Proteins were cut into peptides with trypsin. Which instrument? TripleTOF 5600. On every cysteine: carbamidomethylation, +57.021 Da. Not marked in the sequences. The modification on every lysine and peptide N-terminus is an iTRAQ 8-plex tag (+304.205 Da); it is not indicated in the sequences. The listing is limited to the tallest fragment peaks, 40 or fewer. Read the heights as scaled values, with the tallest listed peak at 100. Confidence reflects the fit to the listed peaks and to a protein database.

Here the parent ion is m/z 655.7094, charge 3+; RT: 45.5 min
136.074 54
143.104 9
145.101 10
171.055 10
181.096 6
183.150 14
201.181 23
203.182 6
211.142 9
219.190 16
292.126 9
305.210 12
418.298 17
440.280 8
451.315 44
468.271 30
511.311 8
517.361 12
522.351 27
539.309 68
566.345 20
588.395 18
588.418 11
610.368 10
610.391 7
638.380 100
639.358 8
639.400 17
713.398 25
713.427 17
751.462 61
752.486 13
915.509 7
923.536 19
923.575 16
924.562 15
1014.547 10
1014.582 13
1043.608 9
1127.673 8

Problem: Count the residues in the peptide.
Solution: 11 amino acid residues.

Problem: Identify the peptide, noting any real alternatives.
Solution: YAVLYQPLFDK (99%)

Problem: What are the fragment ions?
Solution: y(1) 451.315; y(2) 566.345; y(3) 713.398; y(5) 923.536; b(1) 468.271; b(2) 539.309; b(3) 638.380; b(4) 751.462; a(1) 440.280; a(2) 511.311; a(3) 610.391; int. PL-28 183.150; int. PL 211.142; int. YQ 292.126; imm(Y) 136.074; whole tag 305.210